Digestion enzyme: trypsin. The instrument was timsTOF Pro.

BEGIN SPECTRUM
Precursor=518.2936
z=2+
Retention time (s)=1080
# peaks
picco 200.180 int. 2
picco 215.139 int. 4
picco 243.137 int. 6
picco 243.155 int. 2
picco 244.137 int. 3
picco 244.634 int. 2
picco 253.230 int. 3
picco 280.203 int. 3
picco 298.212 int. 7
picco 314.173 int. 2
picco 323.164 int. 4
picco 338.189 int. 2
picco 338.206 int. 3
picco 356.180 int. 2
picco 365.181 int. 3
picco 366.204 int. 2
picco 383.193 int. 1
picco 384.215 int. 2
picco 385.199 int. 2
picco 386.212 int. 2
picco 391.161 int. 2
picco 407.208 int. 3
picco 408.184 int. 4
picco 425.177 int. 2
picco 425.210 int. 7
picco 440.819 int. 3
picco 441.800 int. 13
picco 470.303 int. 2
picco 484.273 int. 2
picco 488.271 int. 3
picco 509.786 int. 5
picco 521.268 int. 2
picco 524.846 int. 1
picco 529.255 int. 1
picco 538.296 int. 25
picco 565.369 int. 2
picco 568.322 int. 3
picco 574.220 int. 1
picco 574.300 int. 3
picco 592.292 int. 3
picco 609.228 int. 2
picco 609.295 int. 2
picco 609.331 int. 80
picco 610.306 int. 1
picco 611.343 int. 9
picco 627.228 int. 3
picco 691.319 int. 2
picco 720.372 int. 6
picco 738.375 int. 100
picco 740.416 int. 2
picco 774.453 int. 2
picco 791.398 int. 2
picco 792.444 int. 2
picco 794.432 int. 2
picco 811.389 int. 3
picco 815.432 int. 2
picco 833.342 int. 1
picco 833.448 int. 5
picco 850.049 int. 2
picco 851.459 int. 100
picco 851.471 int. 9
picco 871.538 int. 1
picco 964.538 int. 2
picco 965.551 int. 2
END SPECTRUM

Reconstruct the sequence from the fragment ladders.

Precursor record: m/z 518.2936 | charge 2+ | neutral mass 1034.573 Da.

y ions: C-terminus first, starting mass water plus a proton (19.018):
y? 425.210: +406.192 = residues not identified by this step
y? 538.296: +113.086 = L/I
y? 609.331: +71.035 = A
y? 738.375: +129.044 = E
y? 851.459: +113.084 = L/I
y? 964.538: +113.079 = L/I
What is left from the last y ion to MH+: 71.04 = A

So far the sequence reads ALLEAL[406.192], with masses in place of the unread parts. Any L could be I.

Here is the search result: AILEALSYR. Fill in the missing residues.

406.192 = SYR (calculated 406.196)
Its calculated mass is 1034.576 Da, and the precursor gives 1034.573.

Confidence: 0.99
Ion assignments: 280.203 is b3-H2O | 298.212 is b3 | 407.208 is y3-H2O | 408.184 is y3-NH3 | 425.210 is y3 | 509.786 is parent-NH3++ | 521.268 is y4-NH3 | 538.296 is y4 | 609.331 is y5 | 720.372 is y6-H2O | 738.375 is y6 | 833.448 is y7-H2O | 851.459 is y7 | 964.538 is y8